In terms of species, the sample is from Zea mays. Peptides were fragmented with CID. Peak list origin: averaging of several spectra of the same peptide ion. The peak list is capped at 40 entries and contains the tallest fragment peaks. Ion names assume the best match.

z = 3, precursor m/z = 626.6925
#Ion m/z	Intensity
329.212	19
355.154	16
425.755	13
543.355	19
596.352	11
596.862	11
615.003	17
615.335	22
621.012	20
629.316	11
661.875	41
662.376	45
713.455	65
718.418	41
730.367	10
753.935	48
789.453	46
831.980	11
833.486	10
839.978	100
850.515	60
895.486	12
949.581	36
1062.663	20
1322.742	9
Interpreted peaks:
543.355	y5
713.455	y7 +GL
850.515	y8 +H
949.581	y9 +V
1062.663	y10 +I
596.352	y11 2+ +E
1322.742	y12 +M
661.875	y12 2+
718.418	y13 2+ +I
753.935	y14 2+ +A
789.453	y15 2+ +A
839.978	y16 2+ +T
833.486	y8-NH3
895.486	y17-NH3 2+
355.154	b4-NH3
621.012	prec-NH3 3+
596.862	y11 2+ 13C
662.376	y12 2+ 13C
Possible sequences: {"AQTAAIMEIVHGLVGLVR": 0.99}
Intensity explained: 85%
Bond coverage: 11 of 17
Residues whose order the peaks leave open: A1-Q2, G12-L13, V14-R18